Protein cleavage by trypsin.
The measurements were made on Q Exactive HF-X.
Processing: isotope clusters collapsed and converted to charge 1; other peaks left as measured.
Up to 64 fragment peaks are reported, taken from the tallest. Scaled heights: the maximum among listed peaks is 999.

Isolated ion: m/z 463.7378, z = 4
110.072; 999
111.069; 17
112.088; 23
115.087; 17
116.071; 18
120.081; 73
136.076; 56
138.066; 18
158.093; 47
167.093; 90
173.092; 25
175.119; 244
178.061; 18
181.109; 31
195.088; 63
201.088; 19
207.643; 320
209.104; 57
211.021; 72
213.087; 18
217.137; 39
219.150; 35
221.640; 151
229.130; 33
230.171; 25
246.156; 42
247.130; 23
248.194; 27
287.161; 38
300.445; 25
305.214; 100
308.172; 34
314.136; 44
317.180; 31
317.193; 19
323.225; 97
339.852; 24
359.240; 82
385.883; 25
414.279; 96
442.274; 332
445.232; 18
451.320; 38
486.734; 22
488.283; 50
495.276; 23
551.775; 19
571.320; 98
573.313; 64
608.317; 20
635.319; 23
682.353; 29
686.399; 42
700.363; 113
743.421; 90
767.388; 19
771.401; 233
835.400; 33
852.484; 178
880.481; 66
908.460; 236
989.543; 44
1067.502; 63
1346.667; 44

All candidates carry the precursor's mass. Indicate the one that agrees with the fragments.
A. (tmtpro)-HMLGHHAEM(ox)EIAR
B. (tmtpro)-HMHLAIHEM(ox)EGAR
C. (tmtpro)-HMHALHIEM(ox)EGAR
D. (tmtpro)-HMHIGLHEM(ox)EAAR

Candidate A, (tmtpro)-HMLGHHAEM(ox)EIAR. Series b and y, matched ions: 15 for A, 6 for B, 6 for C and 9 for D.

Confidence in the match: almost certain
Assignments: [(110.072, "imm H"), (442.274, "b1"), (175.119, "y1"), (908.460, "y8-CH4SO"), (771.401, "y7-CH4SO"), (852.484, "a5"), (221.640, "b1^2+"), (700.363, "y6-CH4SO"), (305.214, "cleaved tag"), (571.320, "y5-CH4SO"), (414.279, "a1"), (743.421, "b4"), (167.093, "int. GH-CO"), (359.240, "y3"), (880.481, "b5"), (573.313, "b2"), (195.088, "int. GH"), (209.104, "int. HA"), (488.283, "y4"), (158.093, "y1-NH3"), (1346.667, "y12-CH4SO"), (246.156, "y2"), (686.399, "b3"), (287.161, "b2^2+"), (308.172, "int. LGH"), (229.130, "y2-NH3"), (835.400, "y7"), (181.109, "int. HA-CO"), (173.092, "int. AE-CO"), (339.852, "b6^3+"), (112.088, "imm R-NH3"), (635.319, "y5"), (486.734, "y8^2+"), (201.088, "int. AE"), (445.232, "int. LGHH")]